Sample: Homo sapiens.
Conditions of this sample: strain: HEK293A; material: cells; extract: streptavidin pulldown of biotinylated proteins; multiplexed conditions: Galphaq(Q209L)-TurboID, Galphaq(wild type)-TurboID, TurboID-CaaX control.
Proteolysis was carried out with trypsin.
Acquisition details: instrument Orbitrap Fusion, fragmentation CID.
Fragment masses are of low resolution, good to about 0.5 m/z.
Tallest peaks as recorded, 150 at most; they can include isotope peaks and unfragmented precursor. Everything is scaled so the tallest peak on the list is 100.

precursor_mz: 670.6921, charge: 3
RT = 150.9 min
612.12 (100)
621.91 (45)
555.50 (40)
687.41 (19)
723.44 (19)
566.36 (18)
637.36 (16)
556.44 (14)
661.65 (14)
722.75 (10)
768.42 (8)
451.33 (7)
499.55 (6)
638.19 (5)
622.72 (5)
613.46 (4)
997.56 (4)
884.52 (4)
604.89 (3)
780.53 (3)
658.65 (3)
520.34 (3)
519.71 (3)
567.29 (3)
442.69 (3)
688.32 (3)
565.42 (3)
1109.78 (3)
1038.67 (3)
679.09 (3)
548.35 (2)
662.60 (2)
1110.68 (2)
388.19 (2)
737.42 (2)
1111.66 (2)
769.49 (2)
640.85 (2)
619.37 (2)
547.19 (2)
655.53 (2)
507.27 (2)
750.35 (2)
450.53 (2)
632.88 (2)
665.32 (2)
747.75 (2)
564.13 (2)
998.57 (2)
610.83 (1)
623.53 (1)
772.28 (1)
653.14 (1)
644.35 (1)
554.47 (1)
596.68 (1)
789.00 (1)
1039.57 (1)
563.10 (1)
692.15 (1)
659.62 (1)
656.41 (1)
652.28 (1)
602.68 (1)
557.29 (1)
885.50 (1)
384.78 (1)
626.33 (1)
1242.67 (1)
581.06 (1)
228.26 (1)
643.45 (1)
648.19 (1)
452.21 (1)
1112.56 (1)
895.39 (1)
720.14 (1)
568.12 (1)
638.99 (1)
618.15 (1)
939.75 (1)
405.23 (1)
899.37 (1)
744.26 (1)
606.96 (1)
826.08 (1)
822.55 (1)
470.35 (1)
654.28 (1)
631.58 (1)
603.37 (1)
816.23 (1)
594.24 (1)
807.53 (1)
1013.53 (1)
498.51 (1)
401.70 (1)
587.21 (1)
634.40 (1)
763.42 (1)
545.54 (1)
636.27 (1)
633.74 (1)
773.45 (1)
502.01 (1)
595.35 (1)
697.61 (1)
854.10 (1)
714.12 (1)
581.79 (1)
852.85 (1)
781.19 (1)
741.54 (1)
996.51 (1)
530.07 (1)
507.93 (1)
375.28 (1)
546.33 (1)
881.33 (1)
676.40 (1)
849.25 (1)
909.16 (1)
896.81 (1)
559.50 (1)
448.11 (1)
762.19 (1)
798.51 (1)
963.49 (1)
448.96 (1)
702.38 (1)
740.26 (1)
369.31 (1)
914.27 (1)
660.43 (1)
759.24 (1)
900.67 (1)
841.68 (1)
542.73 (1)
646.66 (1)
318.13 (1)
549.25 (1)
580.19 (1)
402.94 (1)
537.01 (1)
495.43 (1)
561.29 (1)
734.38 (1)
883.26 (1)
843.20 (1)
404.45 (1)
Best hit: (+304.21)-VFDAFLNMMADK(+304.21)
Certainty: firm, 99%
Also possible: n/a
Elemental formula: C79[13C]14H146N16[15N]4O24S2 | Protein match: Phosphatidylinositol 4-kinase alpha (PI4KA, P42356) | Protein positions: 943-954 | Observed mass: 2009.054 Da
Fragment annotation: 621.91 is b8(2+), 687.41 is b9(2+), 566.36 is y2, 637.36 is y3, 722.75 is b10(2+), 768.42 is y4, 451.33 is y1, 638.19 is y3 isotope, 997.56 is b6, 884.52 is b5, 780.53 is b11(2+), 567.29 is y2 isotope, 548.35 is y2-H2O, 737.42 is b4, 1111.66 is b7, 769.49 is y4 isotope, 998.57 is b6 isotope, 885.50 is b5 isotope, 452.21 is y1 isotope, 1112.56 is b7 isotope, 549.25 is y2-H2O isotope